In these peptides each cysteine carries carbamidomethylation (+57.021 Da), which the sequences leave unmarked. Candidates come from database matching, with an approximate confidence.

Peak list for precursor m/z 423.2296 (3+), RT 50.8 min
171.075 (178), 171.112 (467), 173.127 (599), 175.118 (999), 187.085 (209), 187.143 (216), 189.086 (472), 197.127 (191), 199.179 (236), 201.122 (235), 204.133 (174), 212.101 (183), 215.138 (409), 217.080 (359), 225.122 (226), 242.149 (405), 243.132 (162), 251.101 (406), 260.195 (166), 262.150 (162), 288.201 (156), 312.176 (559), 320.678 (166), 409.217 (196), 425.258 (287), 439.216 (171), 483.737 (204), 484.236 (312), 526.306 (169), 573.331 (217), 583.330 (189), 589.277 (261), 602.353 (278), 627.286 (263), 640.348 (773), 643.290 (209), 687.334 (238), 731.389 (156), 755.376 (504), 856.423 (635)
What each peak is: y1 = 175.118 | y2 = 312.176 | y3 = 425.258 | y4 = 526.306 | y5 = 583.330 | y6 = 640.348 | y6 2+ = 320.678 | y7 = 755.376 | y8 = 856.423 | b2 = 171.112 | y9-H2O 2+ = 483.737 | y9-NH3 2+ = 484.236 | internal TI-CO = 187.143 | internal TD-CO = 189.086 | internal TI-H2O = 197.127 | internal TI = 215.138 | internal TD = 217.080 | internal LQ = 242.149 | internal GTIH = 409.217
Assignment: GILQTDGGTIHR
Confidence: 0.99
Could also be: -
Chemical formula: C53H90N18O18
Precursor mass error: -0.8 ppm
Matched intensity: 61%
Bond coverage: 9 of 11
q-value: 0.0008
Residues the ladder does not order: G1-I2, L3-Q4

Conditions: The peptides come from proteins digested with trypsin. The peptides were measured on Q Exactive.